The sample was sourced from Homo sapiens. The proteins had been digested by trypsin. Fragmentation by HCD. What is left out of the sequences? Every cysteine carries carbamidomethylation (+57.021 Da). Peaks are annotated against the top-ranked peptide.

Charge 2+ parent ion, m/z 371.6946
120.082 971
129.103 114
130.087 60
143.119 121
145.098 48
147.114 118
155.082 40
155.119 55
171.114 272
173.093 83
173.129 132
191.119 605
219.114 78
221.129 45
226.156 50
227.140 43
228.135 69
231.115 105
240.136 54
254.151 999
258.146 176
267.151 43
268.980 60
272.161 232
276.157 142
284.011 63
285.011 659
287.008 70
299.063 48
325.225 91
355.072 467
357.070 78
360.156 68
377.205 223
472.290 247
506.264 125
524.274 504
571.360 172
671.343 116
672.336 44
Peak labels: imm(F) (120.082), y1-H2O (129.103), y1-NH3 (130.087), y1 (147.114), a2 (191.119), b2 (219.114), y2-H2O (258.146), y2 (276.157), y3 (377.205), y4-H2O (506.264), y4 (524.274), y5 (671.343)
Match: AFFTEK, 99%
Modifications: none | Theoretical neutral mass: 741.3697 Da | Precursor error: +6.6 ppm | Source protein: Dedicator of cytokinesis protein 5 (DOCK5, Q9H7D0) | Protein's organism: Homo sapiens | Order taken from the database: none